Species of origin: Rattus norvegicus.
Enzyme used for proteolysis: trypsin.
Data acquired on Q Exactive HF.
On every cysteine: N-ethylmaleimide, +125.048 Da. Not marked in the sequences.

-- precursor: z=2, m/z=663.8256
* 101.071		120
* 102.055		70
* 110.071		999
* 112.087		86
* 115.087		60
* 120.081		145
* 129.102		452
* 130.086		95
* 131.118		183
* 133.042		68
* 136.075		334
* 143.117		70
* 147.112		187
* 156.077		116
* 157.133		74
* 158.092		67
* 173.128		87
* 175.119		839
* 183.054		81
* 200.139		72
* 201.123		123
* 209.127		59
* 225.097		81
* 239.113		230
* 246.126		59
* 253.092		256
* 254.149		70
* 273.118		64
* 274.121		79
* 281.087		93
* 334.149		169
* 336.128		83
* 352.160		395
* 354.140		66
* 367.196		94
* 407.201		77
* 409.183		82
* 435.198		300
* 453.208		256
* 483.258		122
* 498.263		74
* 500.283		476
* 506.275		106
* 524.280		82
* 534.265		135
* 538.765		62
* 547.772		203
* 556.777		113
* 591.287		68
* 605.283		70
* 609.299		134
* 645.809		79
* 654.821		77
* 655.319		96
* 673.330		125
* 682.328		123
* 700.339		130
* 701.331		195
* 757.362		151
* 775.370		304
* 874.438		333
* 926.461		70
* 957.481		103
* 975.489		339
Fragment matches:
* 175.119 = y1 +R
* 500.283 = y4 +PLD
* 775.370 = y6 +GW(+31.99)
* 874.438 = y7 +V
* 975.489 = y8 +T
* 556.777 = y9 2+ +H
* 352.160 = b3 +VDH
* 453.208 = b4 +T
* 609.299 = b6 +VG
* 158.092 = y1-NH3
* 273.118 = y2-NH3
* 483.258 = y4-NH3
* 700.339 = y5-H2O
* 701.331 = y5-NH3
* 757.362 = y6-H2O
* 957.481 = y8-H2O
* 547.772 = y9-H2O 2+
* 605.283 = y10-H2O 2+
* 334.149 = b3-H2O
* 435.198 = b4-H2O
* 534.265 = b5-H2O
* 591.287 = b6-H2O
* 654.821 = prec-H2O 2+
* 655.319 = prec-NH3 2+
* 173.128 = int TV-CO
* 201.123 = int TV
* 225.097 = int DH-CO
* 239.113 = int HT
* 253.092 = int DH
* 336.128 = int DHT-H2O
* 354.140 = int DHT
* 110.071 = Imm-H
* 112.087 = Imm-R-NH3
Potential peptides:
#1 VDHTVGW(+31.99)PLDR: good, 90%
Modifications: dioxidation on W7; Mass error: +0.2 ppm; Matched intensity: 67%; Bonds covered: 7 of 10; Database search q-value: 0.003; Protein: Electron transfer flavoprotein-ubiquinone oxidoreductase, mitochondrial (Etfdh, Q6UPE1); Location: 290-300